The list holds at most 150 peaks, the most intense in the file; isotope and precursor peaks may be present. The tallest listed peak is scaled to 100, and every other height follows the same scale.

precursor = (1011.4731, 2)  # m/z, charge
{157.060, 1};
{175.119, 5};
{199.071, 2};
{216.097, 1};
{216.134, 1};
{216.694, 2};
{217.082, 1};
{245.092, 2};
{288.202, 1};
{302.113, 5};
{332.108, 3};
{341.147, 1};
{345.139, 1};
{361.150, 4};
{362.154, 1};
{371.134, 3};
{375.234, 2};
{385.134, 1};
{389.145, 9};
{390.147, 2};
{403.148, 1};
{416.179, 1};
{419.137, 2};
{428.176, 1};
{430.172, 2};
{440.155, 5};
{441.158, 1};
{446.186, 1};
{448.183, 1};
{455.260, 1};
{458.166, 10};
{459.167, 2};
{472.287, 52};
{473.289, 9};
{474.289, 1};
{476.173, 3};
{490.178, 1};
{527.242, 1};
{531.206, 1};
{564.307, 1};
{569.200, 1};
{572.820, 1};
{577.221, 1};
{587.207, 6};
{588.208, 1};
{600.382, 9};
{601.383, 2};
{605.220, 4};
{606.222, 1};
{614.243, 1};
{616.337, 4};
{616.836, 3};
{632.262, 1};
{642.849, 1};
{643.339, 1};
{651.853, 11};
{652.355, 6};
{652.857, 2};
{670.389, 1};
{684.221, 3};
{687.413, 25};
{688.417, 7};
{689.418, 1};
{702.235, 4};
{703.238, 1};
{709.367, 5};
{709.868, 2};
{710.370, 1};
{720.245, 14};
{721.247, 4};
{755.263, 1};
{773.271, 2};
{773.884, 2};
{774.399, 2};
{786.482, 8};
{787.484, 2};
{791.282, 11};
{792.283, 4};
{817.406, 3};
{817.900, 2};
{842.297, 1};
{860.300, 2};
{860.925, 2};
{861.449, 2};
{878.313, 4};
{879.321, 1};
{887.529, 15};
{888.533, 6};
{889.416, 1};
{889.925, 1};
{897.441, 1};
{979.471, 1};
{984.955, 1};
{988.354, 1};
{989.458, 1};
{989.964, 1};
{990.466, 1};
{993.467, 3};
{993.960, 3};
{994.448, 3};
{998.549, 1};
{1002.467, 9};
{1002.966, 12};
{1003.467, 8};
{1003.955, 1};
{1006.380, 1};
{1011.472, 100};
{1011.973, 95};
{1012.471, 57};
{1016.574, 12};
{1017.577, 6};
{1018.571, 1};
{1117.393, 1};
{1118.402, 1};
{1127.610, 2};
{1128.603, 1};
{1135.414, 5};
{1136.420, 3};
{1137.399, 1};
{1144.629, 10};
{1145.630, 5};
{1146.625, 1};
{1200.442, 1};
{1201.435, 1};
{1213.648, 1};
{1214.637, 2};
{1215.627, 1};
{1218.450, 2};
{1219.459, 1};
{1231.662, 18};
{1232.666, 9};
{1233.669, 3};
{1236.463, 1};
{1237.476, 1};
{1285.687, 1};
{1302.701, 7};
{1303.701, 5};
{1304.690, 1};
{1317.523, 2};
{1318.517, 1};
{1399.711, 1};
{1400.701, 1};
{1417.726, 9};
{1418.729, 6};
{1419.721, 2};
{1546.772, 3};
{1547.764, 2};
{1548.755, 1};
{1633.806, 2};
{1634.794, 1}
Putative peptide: FN(-nh3)GSSEDASQETVSKPSLR
Certainty: 75%
Precursor neutral mass: 2020.932 Da
Peak assignments: 175.12 [y_1] | 199.07 [SE-H2O internal] | 216.10 [SQ internal] | 216.13 [SK internal] | 217.08 [SE internal] | 245.09 [b_2] | 288.20 [y_2] | 302.11 [b_3] | 332.11 [SED internal] | 345.14 [SQE internal] | 361.15 [a_4] | 362.15 [a_4 13C] | 371.13 [b_4-H2O] | 375.23 [y_3] | 389.15 [b_4] | 390.15 [b_4 13C] | 403.15 [SEDA internal] | 416.18 [ASQE internal] | 446.19 [SQET internal] | 448.18 [a_5] | 455.26 [y_4-NH3] | 458.17 [b_5-H2O] | 459.17 [b_5-H2O 13C] | 472.29 [y_4] | 473.29 [y_4 13C] | 474.29 [y_4 13C2] | 476.17 [b_5] | 564.31 [y_10-NH3^2] | 572.82 [y_10^2] | 577.22 [a_6] | 587.21 [b_6-H2O] | 588.21 [b_6-H2O 13C] | 600.38 [y_5] | 601.38 [y_5 13C] | 605.22 [b_6] | 606.22 [b_6 13C] | 616.34 [y_11^2] | 616.84 [y_11^2 13C] | 642.85 [y_12-H2O^2] | 643.34 [y_12-NH3^2] | 651.85 [y_12^2] | 652.36 [y_12^2 13C] | 652.86 [y_12^2 13C2] | 670.39 [y_6-NH3] | 687.41 [y_6] | 688.42 [y_6 13C] | 689.42 [y_6 13C2] | 702.24 [b_7-H2O] | 703.24 [b_7-H2O 13C] | 709.37 [y_13^2] | 709.87 [y_13^2 13C] | 710.37 [y_13^2 13C2] | 720.25 [b_7] | 721.25 [b_7 13C] | 773.27 [b_8-H2O] | 773.88 [y_14^2] | 786.48 [y_7] | 787.48 [y_7 13C] | 791.28 [b_8] | 792.28 [b_8 13C] | 817.41 [y_15^2] | 817.90 [y_15^2 13C] | 860.30 [b_9-H2O] | 860.93 [y_16^2] | 878.31 [b_9] | 879.32 [b_9 13C] | 887.53 [y_8] | 888.53 [y_8 13C] | 988.35 [b_10-H2O] | 1002.47 [parent-H2O^2] | 1002.97 [parent-H2O^2 13C] | 1003.47 [parent-H2O^2 13C2] | 1006.38 [b_10] | 1011.47 [parent^2] | 1011.97 [parent^2 13C] | 1012.47 [parent^2 13C2] | 1016.57 [y_9] | 1017.58 [y_9 13C] | 1018.57 [y_9 13C2] | 1127.61 [y_10-NH3] | 1135.41 [b_11] | 1136.42 [b_11 13C] | 1144.63 [y_10] | 1145.63 [y_10 13C] | 1146.63 [y_10 13C2] | 1213.65 [y_11-H2O] | 1214.64 [y_11-NH3] | 1218.45 [b_12-H2O] | 1219.46 [b_12-H2O 13C] | 1231.66 [y_11] | 1232.67 [y_11 13C] | 1233.67 [y_11 13C2] | 1236.46 [b_12] | 1237.48 [b_12 13C] | 1302.70 [y_12] | 1303.70 [y_12 13C] | 1317.52 [b_13-H2O] | 1318.52 [b_13-H2O 13C] | 1399.71 [y_13-H2O] | 1417.73 [y_13] | 1418.73 [y_13 13C] | 1419.72 [y_13 13C2] | 1546.77 [y_14] | 1547.76 [y_14 13C] | 1548.76 [y_14 13C2] | 1633.81 [y_15]

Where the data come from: The specimen is from Mus musculus. Protease for the digest: trypsin. MS2 fragmentation method: HCD.